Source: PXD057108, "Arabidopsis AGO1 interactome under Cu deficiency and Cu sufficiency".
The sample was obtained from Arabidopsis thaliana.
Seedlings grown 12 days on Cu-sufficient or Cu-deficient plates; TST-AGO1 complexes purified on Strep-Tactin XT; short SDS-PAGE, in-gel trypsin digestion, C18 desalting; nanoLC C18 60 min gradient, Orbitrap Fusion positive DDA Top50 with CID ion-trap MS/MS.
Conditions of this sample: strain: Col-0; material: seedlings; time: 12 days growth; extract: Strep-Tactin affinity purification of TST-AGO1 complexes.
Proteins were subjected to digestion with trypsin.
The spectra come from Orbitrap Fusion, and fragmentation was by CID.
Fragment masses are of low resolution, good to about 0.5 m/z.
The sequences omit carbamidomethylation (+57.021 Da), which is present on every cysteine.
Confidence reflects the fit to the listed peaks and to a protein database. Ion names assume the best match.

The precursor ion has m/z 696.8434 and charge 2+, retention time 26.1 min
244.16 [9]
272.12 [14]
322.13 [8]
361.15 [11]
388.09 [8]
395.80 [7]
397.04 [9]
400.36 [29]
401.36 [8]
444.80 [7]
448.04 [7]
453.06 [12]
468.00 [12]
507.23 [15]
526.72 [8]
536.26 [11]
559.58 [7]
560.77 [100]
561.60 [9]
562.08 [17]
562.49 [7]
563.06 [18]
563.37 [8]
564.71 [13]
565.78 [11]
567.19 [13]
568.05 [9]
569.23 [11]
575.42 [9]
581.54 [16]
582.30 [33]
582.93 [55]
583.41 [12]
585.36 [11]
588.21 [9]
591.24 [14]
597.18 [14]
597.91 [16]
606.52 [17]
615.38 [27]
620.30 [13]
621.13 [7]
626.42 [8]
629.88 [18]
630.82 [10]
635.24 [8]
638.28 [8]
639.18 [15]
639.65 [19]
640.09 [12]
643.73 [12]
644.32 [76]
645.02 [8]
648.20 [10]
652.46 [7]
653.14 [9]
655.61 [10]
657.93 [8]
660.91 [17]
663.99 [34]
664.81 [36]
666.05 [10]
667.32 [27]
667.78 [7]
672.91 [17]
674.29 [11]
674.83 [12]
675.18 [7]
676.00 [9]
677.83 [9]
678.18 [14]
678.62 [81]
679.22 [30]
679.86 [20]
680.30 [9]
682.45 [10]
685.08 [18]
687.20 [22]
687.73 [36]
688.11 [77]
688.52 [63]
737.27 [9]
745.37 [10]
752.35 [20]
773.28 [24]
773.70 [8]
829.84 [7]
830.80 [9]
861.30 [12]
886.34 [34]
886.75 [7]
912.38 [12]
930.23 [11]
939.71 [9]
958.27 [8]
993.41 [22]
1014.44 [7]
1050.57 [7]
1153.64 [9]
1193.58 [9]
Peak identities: 272.12 y(2) +PR | 400.36 y(3) +K | 644.32 y(5) +ED | 773.28 y(6) +E | 886.34 y(7) +L | 1014.44 y(8) +Q | 615.38 y(10)++ +SQ | 507.23 b(4) | 620.30 b(5) +L | 993.41 b(8) +EED | 361.15 b(3)-H2O | 861.30 b(7)-NH3 | 688.11 precursor-H2O++ | 401.36 y(3) 13C | 621.13 b(5) 13C
Peptide call: YSQQLEEDKPR
Estimated probability: 0.99
Close rivals: none in contention
Mods: none
Calculated mass: 1391.6681 Da
Precursor mass error: +3.0 ppm
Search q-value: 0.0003
Precursor neutral mass: 1391.672 Da
Order taken from the database: S2-Q3, E7-D8, P10-R11